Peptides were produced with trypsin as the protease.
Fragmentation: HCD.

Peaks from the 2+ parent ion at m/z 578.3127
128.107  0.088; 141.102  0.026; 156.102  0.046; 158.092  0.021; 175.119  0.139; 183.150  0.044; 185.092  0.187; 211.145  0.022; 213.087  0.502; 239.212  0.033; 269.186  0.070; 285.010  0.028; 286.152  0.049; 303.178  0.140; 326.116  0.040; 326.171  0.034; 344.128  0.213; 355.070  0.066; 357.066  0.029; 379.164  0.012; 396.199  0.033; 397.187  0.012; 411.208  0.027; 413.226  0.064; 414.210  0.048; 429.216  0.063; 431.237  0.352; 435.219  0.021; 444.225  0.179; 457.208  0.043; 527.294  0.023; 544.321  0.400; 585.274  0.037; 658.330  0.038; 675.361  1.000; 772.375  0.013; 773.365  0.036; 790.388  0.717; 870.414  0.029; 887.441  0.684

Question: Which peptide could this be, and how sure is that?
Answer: (ac)-ILPDMLQQR
Certainty: very high, 99%
Other possibilities: n/a

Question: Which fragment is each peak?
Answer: 675.361 -> y5; 790.388 -> y6; 887.441 -> y7; 213.087 -> internal PD; 544.321 -> y4; 431.237 -> y3; 344.128 -> internal PDM; 185.092 -> internal PD-CO; 444.225 -> y7(2+); 303.178 -> y2; 175.119 -> y1; 128.107 -> a1; 269.186 -> b2; 413.226 -> y3-H2O; 286.152 -> y2-NH3; 414.210 -> y3-NH3; 156.102 -> b1; 183.150 -> internal LP-CO; 457.208 -> internal LPDM; 658.330 -> y5-NH3; 585.274 -> internal PDMLQ; 773.365 -> y6-NH3; 326.171 -> internal LPD; 870.414 -> y7-NH3; 527.294 -> y4-NH3; 211.145 -> internal LP; 435.219 -> y7-H2O(2+); 158.092 -> y1-NH3; 772.375 -> y6-H2O

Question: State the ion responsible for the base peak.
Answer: The ion y5 gives the peak at m/z 675.361; it corresponds to the last 5 residues (MLQQR), charge 1+.

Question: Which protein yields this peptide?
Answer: Homeobox protein TGIF2LX (TGIF2LX, Q8IUE1), residues 108 to 116 (not unique: other genes encoding it, 1).

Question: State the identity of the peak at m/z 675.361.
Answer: m/z 675.361 is y5: the last 5 residues (MLQQR), charge 1+.

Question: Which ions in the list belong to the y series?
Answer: y1, y2, y3, y4, y5, y6 and y7.